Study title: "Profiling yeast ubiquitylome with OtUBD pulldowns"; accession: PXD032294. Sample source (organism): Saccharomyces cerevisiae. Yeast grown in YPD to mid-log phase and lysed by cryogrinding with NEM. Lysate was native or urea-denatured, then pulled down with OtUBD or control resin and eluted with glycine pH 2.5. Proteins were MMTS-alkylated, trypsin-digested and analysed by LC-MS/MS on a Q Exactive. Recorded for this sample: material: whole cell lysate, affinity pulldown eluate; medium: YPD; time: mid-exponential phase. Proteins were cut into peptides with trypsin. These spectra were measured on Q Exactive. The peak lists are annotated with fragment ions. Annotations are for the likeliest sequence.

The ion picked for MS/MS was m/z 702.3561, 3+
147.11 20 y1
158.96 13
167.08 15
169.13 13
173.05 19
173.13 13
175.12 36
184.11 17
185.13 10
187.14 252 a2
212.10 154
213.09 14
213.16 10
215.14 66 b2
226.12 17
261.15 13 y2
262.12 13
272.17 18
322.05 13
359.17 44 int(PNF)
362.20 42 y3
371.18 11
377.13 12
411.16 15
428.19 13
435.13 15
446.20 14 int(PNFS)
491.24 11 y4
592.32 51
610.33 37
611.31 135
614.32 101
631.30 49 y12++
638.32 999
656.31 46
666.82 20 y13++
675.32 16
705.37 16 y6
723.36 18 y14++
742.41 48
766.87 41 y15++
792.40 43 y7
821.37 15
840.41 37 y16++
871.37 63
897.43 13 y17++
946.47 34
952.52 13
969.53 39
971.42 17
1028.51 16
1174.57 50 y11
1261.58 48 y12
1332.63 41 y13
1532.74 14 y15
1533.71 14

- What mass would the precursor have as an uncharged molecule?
  It comes to 2104.046 Da, via (m/z − 1.00728) × 3.

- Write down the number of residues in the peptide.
  20 residues long.

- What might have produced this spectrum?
  TLPNFSIASGSTHSTIETNK
Probability correct: 99%
Lower-ranked matches: -

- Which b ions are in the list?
  b2.

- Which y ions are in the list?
  y1, y2, y3, y4, y6, y7, y11, y12, y13, y14, y15, y16 and y17.